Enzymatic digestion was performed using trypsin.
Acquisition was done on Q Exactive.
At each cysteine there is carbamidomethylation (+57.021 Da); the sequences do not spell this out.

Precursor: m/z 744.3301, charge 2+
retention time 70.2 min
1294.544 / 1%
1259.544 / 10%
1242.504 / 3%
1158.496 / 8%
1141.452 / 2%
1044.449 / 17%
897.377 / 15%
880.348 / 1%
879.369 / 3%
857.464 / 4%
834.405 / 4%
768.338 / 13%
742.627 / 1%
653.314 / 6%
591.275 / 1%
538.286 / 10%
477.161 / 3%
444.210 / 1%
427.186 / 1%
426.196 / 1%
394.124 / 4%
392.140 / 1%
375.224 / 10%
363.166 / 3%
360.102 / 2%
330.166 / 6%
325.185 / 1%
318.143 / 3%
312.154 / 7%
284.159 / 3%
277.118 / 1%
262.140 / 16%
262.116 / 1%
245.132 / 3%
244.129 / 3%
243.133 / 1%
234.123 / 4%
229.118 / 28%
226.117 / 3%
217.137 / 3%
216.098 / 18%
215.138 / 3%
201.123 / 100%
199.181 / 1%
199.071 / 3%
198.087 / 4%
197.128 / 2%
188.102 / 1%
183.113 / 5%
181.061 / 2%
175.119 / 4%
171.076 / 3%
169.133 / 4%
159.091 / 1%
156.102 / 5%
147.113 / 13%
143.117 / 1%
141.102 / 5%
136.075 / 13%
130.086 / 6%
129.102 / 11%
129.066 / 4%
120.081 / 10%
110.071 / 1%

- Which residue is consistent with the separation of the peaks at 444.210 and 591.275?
  Gap: 147.065 | Match: phenylalanine (F) | Residue mass: 147.068

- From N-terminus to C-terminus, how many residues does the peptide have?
  Number of residues: 12.

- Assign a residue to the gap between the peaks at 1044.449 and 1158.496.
  Between the peaks lies a gap of 114.047, matching asparagine (N), for which the residue mass is 114.043.

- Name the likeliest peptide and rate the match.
  DITNFEDDYLDK
Confidence: near certain

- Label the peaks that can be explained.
  a2: 201.123
b2: 229.118
int TN: 216.098
y8: 1044.449
y2: 262.140
y7: 897.377
y6: 768.338
Imm-Y: 136.075
y1: 147.113
y1-H2O: 129.102
y3: 375.224
Imm-F: 120.081
y4: 538.286
y10: 1259.544
y9: 1158.496
b3-H2O: 312.154
y5: 653.314
y1-NH3: 130.086
b3: 330.166
int NF-CO: 234.123
int DDY: 394.124
int TN-H2O: 198.087
y10-NH3: 1242.504
int TNF: 363.166
y2-H2O: 244.129
int IT: 215.138
y7-H2O: 879.369
int EDD: 360.102
int IT-H2O: 197.128
b4-H2O: 426.196
b4-NH3: 427.186
int FE: 277.118
int NF: 262.116
b4: 444.210
y7-NH3: 880.348
b5: 591.275
int TN-CO: 188.102

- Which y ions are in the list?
  y1, y2, y3, y4, y5, y6, y7, y8, y9 and y10.